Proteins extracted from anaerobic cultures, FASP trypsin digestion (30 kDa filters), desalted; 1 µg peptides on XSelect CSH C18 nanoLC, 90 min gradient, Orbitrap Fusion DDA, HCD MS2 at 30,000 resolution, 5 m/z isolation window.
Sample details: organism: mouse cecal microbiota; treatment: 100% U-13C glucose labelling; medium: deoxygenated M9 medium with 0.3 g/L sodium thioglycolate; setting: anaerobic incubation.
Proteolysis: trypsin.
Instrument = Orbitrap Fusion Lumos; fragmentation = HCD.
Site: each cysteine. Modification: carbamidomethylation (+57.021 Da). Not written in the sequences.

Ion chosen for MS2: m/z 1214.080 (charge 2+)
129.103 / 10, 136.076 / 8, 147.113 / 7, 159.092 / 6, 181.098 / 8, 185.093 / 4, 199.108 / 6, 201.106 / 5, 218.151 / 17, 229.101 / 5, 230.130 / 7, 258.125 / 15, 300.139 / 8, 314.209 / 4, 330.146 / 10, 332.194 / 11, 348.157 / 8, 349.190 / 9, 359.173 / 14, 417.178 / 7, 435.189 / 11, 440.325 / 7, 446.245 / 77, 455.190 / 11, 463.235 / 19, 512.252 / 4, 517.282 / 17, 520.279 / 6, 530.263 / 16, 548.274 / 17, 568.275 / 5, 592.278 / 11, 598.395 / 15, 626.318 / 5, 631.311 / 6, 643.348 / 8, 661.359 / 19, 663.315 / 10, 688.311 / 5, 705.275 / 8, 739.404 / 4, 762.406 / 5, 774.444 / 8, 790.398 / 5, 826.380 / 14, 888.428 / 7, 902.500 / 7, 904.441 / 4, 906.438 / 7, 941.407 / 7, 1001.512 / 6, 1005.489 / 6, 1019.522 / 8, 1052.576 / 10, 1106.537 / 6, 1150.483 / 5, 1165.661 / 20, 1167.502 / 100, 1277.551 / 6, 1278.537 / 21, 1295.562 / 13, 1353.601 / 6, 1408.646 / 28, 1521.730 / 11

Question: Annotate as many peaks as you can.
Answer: 129.103 -> y1-H2O, 136.076 -> imm(Y), 147.113 -> y1, 159.092 -> imm(W), 181.098 -> int TP-H2O, 185.093 -> int PS, 199.108 -> int TP, 230.130 -> a2, 258.125 -> b2, 314.209 -> int SLI, 330.146 -> int PSY-H2O, 332.194 -> y3, 348.157 -> int PSY, 359.173 -> b3, 435.189 -> int PSYS, 463.235 -> y4, 548.274 -> int PSYSL, 592.278 -> y5, 661.359 -> int PSYSLI, 663.315 -> y6, 688.311 -> b6-H2O, 705.275 -> int PEDYAE, 826.380 -> y7, 888.428 -> b8-H2O, 906.438 -> b8, 941.407 -> y8, 1001.512 -> b9-H2O, 1019.522 -> b9, 1150.483 -> y10-NH3, 1167.502 -> y10, 1277.551 -> y11-H2O, 1278.537 -> y11-NH3, 1295.562 -> y11, 1408.646 -> y12, 1521.730 -> y13

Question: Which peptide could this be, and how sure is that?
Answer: WATPSYSLILQPEDYAEMGQK - very strong, 99%

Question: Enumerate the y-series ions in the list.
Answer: y1, y3, y4, y5, y6, y7, y8, y10, y11, y12 and y13.

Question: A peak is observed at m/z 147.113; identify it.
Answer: m/z 147.113 represents y1, namely the last residue (K), charge 1+.

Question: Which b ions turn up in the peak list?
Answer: b2, b3, b8 and b9.

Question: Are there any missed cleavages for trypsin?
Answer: Count: 0.